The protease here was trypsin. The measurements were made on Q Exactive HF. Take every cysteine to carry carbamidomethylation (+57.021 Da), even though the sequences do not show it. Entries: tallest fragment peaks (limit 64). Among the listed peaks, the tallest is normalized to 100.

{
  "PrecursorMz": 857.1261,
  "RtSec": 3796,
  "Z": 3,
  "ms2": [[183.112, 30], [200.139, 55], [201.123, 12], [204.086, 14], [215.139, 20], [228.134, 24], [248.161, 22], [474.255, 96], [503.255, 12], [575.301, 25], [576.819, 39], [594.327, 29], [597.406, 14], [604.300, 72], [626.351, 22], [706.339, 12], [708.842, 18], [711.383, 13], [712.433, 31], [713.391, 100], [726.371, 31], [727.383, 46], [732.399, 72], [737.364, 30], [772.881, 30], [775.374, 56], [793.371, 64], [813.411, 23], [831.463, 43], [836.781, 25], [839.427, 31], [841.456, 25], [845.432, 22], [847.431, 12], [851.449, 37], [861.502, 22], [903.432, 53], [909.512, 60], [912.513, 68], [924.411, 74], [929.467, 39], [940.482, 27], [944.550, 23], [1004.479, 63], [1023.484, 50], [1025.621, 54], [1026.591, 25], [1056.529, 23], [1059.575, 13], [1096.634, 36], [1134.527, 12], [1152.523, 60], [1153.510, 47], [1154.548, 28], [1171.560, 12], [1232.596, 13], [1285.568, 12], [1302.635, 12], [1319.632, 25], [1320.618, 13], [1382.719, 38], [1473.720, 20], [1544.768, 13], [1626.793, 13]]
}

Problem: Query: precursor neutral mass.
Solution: Neutral mass = 3 × (m/z − 1.00728) = 2568.356 Da.

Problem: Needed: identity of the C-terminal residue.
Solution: Arginine [R].

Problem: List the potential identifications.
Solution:
* IRTLIDEAIAGNDQDLVKTEAQR, probability 99%

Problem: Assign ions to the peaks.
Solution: {"y4": 503.255, "y5": 604.300, "y6": 732.399, "y7": 831.463, "y8": 944.550, "y9": 1059.575, "y10^2+": 594.327, "y13": 1473.720, "y13^2+": 737.364, "y14": 1544.768, "y14^2+": 772.881, "y17^2+": 929.467, "b5": 597.406, "b6": 712.433, "b8": 912.513, "b10": 1096.634, "b13": 1382.719, "b15^2+": 813.411, "precursor-NH3^3+": 851.449}

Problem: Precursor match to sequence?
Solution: A theoretical m/z of 857.1242 puts the error at +2.2 ppm.

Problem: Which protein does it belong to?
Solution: serine--tRNA ligase (100114394, A0A7M7G4X7), residues 108 to 130.

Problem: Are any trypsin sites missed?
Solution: The number of missed sites is 2: after R2 and K18.

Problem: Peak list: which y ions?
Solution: y4, y5, y6, y7, y8, y9, y10, y13, y14 and y17.